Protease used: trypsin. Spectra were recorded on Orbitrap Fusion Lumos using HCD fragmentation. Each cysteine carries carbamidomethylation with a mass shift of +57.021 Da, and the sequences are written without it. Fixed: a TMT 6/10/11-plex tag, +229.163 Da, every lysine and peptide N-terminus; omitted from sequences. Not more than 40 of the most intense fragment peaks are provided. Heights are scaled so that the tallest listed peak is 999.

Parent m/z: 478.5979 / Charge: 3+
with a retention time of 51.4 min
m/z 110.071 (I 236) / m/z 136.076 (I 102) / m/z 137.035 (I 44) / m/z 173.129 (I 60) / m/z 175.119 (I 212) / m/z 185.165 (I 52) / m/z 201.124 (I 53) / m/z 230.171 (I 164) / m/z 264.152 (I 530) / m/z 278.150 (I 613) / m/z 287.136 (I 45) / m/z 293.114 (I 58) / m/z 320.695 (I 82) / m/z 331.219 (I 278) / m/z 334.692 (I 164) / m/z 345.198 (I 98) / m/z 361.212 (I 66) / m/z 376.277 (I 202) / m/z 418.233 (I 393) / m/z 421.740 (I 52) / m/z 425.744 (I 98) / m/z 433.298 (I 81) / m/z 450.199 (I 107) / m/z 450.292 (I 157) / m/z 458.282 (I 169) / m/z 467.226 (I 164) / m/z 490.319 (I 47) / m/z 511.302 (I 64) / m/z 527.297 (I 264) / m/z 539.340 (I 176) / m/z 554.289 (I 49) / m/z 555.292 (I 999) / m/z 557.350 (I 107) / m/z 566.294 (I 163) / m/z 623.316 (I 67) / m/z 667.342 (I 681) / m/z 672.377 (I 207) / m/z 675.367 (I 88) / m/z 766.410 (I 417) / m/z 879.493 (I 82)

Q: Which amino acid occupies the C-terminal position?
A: Arginine [R].

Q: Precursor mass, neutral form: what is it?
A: 1432.772 Da [(m/z − 1.00728) × 3].

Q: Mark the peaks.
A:
- y1, 175.12
- y3, 467.23
- y4, 566.29
- y5, 667.34
- y6, 766.41
- y7, 879.49
- b1, 361.21
- b2, 418.23
- b3, 555.29
- b3^2, 278.15
- b4^2, 334.69
- y2-17, 287.14
- y3-17, 450.20
- b6-18^2, 425.74
- a3, 527.30
- internal VT-28, 173.13
- internal VT, 201.12
- internal YE, 293.11
- Imm-H, 110.07
- Imm-Y, 136.08
- whole tag, 230.17

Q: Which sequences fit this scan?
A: MGHLVTVYER
Confidence in the match: 99%

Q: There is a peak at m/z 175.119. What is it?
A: The peak at m/z 175.119 is y1: the last residue (R), charge 1+.

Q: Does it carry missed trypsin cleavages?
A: Zero missed sites.

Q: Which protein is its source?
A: Glutamate synthase 1 [NADH], chloroplastic (GLT1, Q9LV03), residues 1867 to 1876; number of other genes with the same peptide: 3.